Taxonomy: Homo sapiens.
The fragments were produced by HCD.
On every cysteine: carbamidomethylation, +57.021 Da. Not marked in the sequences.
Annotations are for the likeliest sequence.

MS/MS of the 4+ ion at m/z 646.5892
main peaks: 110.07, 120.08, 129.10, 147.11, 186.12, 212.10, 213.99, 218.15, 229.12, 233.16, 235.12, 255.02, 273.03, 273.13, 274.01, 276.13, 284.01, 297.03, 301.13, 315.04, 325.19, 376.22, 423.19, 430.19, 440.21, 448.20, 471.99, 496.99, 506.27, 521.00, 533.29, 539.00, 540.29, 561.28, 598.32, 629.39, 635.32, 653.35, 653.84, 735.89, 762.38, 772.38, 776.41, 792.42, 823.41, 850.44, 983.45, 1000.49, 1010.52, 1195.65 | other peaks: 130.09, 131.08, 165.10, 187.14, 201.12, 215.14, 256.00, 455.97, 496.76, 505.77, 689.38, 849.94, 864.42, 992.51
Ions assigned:
561.28: b4
1010.52: y10
772.38: b6
430.19: b3-H2O
120.08: F immonium
301.13: b2
653.84: y13-NH3^2
1000.49: b8
448.20: b3
440.21: internal-PNLD
129.10: y1-H2O
735.89: y14^2
110.07: H immonium
235.12: internal-PH
212.10: internal-PN
276.13: internal-FQ
776.41: y8
376.22: y4
533.29: a4
273.13: a2
147.11: y1
218.15: y2
983.45: b8-NH3
186.12: internal-GK
506.27: internal-PHSAL
850.44: y16^2 M+1
229.12: internal-LD
653.35: y13-H2O^2
598.32: y12^2
325.19: internal-LPN
635.32: internal-PHSALE
1195.65: y12
849.94: y16^2
505.77: y10^2
689.38: y7
496.76: y10-H2O^2
201.12: y2-NH3
130.09: y1-NH3
992.51: y10-H2O
Hits:
* HYFLPNLDLFQGKPHSALESAAK [99%]
Bonds covered: 14 of 22
Protein's organism: Homo sapiens
Precursor neutral mass: 2582.328 Da